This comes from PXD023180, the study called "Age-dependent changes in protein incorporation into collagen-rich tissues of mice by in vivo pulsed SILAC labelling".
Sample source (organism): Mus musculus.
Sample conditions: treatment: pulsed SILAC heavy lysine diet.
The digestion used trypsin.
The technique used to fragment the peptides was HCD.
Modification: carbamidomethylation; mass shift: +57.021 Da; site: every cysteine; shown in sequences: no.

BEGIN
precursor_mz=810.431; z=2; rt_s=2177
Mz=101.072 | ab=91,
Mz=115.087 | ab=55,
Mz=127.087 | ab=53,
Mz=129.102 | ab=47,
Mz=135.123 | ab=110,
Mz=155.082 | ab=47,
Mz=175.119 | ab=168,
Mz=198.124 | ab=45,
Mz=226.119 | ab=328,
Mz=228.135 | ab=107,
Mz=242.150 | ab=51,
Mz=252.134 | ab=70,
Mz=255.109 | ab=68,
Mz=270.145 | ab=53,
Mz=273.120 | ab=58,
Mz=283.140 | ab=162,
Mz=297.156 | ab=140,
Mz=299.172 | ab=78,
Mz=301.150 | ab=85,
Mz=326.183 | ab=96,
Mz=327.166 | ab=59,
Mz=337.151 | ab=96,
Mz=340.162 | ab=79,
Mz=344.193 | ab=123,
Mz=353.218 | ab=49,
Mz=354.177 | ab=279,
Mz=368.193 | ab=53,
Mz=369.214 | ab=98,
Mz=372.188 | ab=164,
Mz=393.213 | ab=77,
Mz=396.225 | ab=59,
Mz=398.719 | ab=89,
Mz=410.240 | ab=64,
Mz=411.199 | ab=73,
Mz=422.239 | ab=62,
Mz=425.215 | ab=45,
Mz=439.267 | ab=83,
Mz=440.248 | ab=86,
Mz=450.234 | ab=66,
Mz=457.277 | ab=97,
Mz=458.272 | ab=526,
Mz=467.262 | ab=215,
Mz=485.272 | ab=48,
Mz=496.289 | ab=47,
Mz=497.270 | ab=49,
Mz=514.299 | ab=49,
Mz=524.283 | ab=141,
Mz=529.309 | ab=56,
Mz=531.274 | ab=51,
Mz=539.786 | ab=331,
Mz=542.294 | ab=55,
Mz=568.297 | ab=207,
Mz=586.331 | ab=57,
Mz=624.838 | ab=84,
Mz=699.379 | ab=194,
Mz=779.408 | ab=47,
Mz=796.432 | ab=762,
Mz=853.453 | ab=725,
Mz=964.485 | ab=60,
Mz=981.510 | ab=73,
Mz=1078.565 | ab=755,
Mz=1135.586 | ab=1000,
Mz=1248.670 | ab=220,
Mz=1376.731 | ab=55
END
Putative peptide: GSVGALGPQGPP(ox)GAP(ox)GIR
Chance of being right: 0.75
Neutral mass: 1618.847 Da
What each peak is: y1 at 175.119; y4 at 458.272; y5 at 529.309; y6 at 586.331; y7 at 699.379; y8 at 796.432; y9 at 853.453; y10 at 981.510; y11 at 1078.565; y11²⁺ at 539.786; y12 at 1135.586; y12²⁺ at 568.297; y13 at 1248.670; y13²⁺ at 624.838; y15 at 1376.731; b4 at 301.150; b5 at 372.188; b6 at 485.272; b7 at 542.294; y8-NH3 at 779.408; y10-NH3 at 964.485; y11-NH3²⁺ at 531.274; b3-H2O at 226.119; b4-H2O at 283.140; b5-H2O at 354.177; b6-H2O at 467.262; b7-H2O at 524.283; a5 at 344.193; a6 at 457.277; a7 at 514.299; int GP-CO at 127.087; int GP at 155.082; int VGA at 228.135; int GAL at 242.150; int GALG at 299.172; int GPQG at 340.162; int LGPQ at 396.225; imm(Q) at 101.072